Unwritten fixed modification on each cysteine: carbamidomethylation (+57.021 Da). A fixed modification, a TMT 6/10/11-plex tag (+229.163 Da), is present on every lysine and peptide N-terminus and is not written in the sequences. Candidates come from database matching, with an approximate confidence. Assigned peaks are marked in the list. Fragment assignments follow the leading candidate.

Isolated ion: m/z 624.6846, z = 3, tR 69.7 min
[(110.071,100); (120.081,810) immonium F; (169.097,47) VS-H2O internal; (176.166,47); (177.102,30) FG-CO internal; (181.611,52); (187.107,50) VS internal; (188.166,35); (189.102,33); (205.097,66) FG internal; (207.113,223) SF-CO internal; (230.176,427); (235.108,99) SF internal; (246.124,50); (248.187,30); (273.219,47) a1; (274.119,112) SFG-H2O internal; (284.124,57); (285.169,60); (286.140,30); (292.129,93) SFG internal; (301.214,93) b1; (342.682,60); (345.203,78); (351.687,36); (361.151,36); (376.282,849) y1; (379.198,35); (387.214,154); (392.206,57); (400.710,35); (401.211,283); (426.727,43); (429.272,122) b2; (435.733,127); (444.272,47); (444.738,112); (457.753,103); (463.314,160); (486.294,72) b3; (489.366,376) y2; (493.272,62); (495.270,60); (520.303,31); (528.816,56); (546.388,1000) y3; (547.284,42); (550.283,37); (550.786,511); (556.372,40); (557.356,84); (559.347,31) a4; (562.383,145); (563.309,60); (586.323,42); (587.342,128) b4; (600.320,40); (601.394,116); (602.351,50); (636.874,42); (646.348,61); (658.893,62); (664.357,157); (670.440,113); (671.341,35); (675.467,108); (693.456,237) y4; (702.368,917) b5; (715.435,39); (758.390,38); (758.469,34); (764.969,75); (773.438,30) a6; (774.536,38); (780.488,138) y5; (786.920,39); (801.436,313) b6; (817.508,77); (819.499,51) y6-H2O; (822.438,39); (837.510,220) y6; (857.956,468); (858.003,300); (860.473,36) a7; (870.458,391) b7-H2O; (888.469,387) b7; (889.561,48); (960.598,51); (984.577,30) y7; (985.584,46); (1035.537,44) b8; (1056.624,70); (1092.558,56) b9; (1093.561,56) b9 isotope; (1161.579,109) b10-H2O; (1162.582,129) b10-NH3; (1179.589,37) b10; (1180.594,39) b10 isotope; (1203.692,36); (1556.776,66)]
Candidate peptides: {"AQGTDVSFGSFGLK": "very high, 99%"}
Elemental formula: C79[13C]8H136N18[15N]2O25
Monoisotopic mass: 1871.0195 Da
Cleavages seen: 13 of 13
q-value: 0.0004
Peptide ends: one end was not made by the enzyme

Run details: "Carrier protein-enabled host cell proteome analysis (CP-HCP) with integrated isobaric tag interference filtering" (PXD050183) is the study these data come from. The sample under study is from Escherichia coli. Sample details: strain: DH5-alpha; material: cell lysate digest; medium: LB broth. Proteolysis was carried out with trypsin. Mass spectrometer: Orbitrap Fusion. Fragmentation method: HCD.